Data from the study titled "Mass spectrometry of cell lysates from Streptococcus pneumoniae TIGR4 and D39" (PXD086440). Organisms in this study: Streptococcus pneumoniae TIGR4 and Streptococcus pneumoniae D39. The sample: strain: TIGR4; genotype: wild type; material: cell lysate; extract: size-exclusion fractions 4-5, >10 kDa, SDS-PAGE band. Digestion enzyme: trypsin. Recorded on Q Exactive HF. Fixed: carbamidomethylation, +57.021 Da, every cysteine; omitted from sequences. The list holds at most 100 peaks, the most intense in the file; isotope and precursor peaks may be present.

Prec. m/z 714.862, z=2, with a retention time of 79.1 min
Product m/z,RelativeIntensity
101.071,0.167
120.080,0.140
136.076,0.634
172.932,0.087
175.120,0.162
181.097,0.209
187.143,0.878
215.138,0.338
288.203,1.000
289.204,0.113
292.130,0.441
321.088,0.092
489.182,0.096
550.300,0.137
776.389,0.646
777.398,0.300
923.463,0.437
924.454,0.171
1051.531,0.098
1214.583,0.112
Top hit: TIYQFPEFDIR
ID confidence: firm
Molecular formula: C68H97N15O19
Explained intensity: 90%
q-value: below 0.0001
Precursor neutral mass: 1427.709 Da
Annotated peaks: 101.071 immonium Q; 120.080 immonium F; 136.076 immonium Y; 175.120 y1; 187.143 a2; 215.138 b2; 288.203 y2; 289.204 y2 isotope; 292.130 int(YQ); 550.300 y4; 776.389 y6; 777.398 y6 isotope; 923.463 y7; 1051.531 y8; 1214.583 y9